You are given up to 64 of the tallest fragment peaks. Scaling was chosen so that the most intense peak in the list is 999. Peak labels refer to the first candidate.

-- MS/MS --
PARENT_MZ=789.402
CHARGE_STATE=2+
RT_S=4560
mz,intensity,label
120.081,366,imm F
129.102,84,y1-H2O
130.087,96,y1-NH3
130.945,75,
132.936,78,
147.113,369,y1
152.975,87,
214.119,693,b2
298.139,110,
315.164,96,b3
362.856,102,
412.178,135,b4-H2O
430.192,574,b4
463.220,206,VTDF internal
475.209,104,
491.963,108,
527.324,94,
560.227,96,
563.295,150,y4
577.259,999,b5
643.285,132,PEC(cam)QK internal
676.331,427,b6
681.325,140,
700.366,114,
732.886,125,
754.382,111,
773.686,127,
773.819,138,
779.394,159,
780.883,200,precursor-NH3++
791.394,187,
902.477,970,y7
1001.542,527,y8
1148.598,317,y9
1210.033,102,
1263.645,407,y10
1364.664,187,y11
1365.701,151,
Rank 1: (carb)-AVTDFVIPEC(cam)QKK, probability 0.99
Mods: carbamylation on the N-terminus and carbamidomethylation on C10
Elemental formula: C69H112N18O22S
Calculated mass: 1576.7919 Da
Matched intensity: 76%
Bonds covered: 7 of 12
Observed mass: 1576.789 Da
Stretches of unproven order: A1-V2, I7-E9, C10-K12

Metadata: Species sampled: Homo sapiens. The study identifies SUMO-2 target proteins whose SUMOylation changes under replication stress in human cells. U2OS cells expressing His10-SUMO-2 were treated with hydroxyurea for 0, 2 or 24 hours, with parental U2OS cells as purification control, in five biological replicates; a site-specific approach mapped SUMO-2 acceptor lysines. Sample conditions: strain: U2OS; treatment: hydroxyurea; time: 2 h; extract: His10-SUMO-2 conjugate purification (denaturing). enzyme=trypsin. Ion dissociation was performed by HCD.